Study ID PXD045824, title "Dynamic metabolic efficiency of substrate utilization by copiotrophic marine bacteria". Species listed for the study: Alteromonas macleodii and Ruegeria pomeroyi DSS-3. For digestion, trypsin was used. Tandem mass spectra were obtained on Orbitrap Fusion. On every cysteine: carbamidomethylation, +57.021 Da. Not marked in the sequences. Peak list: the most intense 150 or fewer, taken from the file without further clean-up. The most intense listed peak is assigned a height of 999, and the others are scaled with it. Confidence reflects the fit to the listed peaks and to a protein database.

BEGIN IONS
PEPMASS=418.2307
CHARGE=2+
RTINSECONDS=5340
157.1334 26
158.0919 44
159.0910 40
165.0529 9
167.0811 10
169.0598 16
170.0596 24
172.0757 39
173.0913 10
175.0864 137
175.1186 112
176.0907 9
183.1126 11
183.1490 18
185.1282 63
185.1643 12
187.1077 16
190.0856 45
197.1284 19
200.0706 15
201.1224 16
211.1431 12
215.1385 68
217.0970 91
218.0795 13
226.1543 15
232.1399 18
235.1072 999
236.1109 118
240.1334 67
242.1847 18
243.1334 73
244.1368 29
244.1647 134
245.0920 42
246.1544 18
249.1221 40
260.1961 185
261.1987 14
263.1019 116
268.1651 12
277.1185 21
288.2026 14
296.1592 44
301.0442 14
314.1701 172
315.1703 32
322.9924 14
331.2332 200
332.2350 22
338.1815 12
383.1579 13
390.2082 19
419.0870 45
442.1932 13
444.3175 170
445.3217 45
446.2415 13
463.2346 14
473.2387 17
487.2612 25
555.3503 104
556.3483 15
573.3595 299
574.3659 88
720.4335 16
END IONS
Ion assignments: 157.1334 int(LA-CO), 185.1282 int(LA), 215.1385 int(EL-CO), 235.1072 a2, 236.1109 a2 iso1, 242.1847 y2-H2O, 243.1334 int(EL), 244.1368 int(EL) iso1, 245.0920 b2-H2O, 249.1221 int(FE-CO), 260.1961 y2, 261.1987 y2 iso1, 263.1019 b2, 277.1185 int(FE), 296.1592 int(ELA-H2O), 314.1701 int(ELA), 315.1703 int(ELA) iso1, 331.2332 y3, 332.2350 y3 iso1, 444.3175 y4, 445.3217 y4 iso1, 555.3503 y5-H2O, 556.3483 y5-H2O iso1, 573.3595 y5, 574.3659 y5 iso1, 720.4335 y6
Putative IDs:
- DFELALK: high, 99%
PTMs: none
Elemental formula: C39H62N8O12
Mass error: -2.2 ppm
Intensity explained: 72%
Bonds covered: 5 of 6
From protein: Uncharacterized protein (HW564_20370, A0A850LML1)
Organism: Ruegeria pomeroyi
Residues whose order the peaks leave open: L6-K7